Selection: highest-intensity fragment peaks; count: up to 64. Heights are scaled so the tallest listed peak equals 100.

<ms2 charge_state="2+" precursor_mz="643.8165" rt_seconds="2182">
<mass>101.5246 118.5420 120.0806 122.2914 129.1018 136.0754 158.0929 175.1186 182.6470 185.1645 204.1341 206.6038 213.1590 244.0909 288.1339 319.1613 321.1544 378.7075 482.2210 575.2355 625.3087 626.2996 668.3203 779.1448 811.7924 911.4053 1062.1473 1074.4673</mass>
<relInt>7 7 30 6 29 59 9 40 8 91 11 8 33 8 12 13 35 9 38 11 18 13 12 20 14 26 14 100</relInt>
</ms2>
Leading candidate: LVYDQSVYD[Carbamidomethyl]K
How sure: 0.75
Neutral mass: 1285.618 Da
Peaks accounted for: y1-H2O at 129.10 | immonium Y at 136.08 | a2 at 185.16 | b2 at 213.16 | DQ internal at 244.09 | y2 at 319.16 | y3 at 482.22 | y5 at 668.32 | y7 at 911.41 | y8 at 1074.47

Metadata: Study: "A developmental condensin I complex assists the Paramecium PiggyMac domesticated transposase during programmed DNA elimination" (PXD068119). The sample was sourced from Paramecium tetraurelia. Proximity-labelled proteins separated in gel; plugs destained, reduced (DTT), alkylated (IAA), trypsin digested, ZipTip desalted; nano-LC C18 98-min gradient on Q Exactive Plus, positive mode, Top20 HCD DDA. Protein digestion was performed with trypsin.